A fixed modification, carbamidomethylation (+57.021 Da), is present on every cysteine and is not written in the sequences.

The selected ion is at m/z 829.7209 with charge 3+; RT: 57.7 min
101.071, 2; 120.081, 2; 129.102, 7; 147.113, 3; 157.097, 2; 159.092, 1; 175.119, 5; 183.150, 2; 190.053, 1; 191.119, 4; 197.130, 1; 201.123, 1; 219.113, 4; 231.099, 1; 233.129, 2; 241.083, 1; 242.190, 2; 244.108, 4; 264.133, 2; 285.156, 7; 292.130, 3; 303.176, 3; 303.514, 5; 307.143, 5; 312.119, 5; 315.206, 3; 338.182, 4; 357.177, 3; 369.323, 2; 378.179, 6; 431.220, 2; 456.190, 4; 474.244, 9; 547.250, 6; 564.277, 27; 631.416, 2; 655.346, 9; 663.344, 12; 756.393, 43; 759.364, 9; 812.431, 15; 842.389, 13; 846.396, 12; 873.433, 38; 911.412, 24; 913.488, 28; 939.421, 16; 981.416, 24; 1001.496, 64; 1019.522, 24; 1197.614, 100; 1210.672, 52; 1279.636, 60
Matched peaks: 147.11 (y1), 307.14 (y2), 378.18 (y3), 981.42 (y8), 842.39 (y14^2+), 157.10 (b2), 285.16 (b3), 846.40 (y7-CH4SO), 129.10 (a2), 101.07 (Imm-Q), 159.09 (Imm-W)
Rank 1: GVQYLNEIKDSCVAAM(ox)QWACK
Confidence: 90%
Precursor error: +0.7 ppm
Cleavages seen: 7 of 20
From protein: Elongation factor Tu, chloroplastic (CHLRE_12g516200v5, A8JHX9)
Residues: 655-675

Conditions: The sample was prepared from Chlamydomonas reinhardtii. Recorded for this sample: material: cells, membrane-enriched pellet; treatment: control (UV-B blocked); time: 16 h; medium: High Salt Medium. For digestion, trypsin was used. Instrument = Q Exactive HF.